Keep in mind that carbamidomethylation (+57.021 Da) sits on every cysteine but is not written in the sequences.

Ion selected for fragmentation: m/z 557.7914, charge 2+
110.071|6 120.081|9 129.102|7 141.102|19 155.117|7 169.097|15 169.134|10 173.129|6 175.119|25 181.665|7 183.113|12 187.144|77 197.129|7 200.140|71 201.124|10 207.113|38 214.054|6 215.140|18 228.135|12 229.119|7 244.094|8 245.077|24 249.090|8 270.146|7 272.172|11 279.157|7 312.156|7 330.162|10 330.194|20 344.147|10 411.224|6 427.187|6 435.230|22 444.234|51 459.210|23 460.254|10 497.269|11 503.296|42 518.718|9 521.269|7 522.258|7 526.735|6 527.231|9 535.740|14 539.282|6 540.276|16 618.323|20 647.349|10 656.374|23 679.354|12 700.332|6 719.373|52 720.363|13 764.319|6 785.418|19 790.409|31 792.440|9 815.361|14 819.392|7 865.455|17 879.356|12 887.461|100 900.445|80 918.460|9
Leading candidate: TLDEVPPTSR
Conf.: very strong, 99%
Chemical formula: C47H79N13O18; Mass error: +1.5 ppm; Share of listed intensity explained: 26%; Bond coverage: 6 of 9; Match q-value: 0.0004; Protein: Serine/threonine-protein kinase PknG (pknG, P9WI73); Taxon: Mycobacterium tuberculosis; Observed mass: 1113.568 Da; Order not shown by the fragments: T1-L2, P7-S9
Matched peaks: 175.119 y1; 187.144 a2; 197.129 b2-H2O; 215.140 b2; 279.157 y5++; 312.156 b3-H2O; 344.147 internal-DEV; 459.210 b4; 460.254 y4; 656.374 y6; 785.418 y7; 900.445 y8

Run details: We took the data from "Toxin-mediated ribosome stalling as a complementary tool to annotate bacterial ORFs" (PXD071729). Source species: Mycobacterium tuberculosis H37Rv. Digest: trypsin. Source instrument: Orbitrap Eclipse.